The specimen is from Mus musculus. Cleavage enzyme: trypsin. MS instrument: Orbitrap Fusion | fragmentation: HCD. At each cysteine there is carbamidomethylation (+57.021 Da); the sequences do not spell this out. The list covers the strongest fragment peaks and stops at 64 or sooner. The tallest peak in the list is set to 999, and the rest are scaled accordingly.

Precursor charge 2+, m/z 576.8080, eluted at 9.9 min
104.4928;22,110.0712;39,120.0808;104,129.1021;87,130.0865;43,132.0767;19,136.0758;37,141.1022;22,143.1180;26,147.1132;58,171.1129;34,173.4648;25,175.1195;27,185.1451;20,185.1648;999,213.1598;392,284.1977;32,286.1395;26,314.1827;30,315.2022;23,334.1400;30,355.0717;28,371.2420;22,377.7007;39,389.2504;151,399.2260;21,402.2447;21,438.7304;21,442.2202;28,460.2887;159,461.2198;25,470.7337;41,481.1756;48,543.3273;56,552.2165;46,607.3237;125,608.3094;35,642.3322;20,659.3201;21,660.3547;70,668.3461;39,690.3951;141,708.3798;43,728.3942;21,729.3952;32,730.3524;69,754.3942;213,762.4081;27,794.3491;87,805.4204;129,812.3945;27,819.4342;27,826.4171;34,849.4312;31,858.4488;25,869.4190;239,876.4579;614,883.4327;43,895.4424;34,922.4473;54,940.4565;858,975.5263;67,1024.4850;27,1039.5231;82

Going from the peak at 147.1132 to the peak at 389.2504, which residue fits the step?
Spacing 242.1372 -> lysine (K) with a diglycine remnant of ubiquitin, residue mass 242.1379.

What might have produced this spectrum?
* LVADFM(+15.99)AK(+114.04)K, probability 99%

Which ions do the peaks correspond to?
120.0808 is immonium F, 129.1021 is y1-H2O+, 130.0865 is y1-NH3+, 143.1180 is internal VA-CO, 147.1132 is y1+, 171.1129 is internal VA, 185.1648 is a2+, 213.1598 is b2+, 284.1977 is b3+, 286.1395 is internal VAD, 314.1827 is internal AK(+114.04), 334.1400 is internal ADF, 371.2420 is y2-H2O+, 377.7007 is y5++, 389.2504 is y2+, 399.2260 is b4+, 438.7304 is y7-CH4SO++, 460.2887 is y3+, 461.2198 is internal M(+15.99)AK(+114.04), 470.7337 is y7++, 481.1756 is internal ADFM(+15.99), 543.3273 is y4-CH4SO+, 607.3237 is y4+, 690.3951 is y5-CH4SO+, 754.3942 is y5+, 805.4204 is y6-CH4SO+, 869.4190 is y6+, 876.4579 is y7-CH4SO+, 922.4473 is y7-H2O+, 940.4565 is y7+, 975.5263 is y8-CH4SO+, 1039.5231 is y8+

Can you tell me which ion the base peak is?
m/z 185.1648 represents a2+, namely the first 2 residues (LV), charge 1+, minus CO.

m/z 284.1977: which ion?
Peak m/z 284.1977 -> b3+: the first 3 residues (LVA), charge 1+.

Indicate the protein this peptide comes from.
Alcohol dehydrogenase 1 (Adh1, P00329), residues 332 to 340.

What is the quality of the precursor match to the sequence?
The m/z calculates to 576.8077, so the error is +0.5 ppm.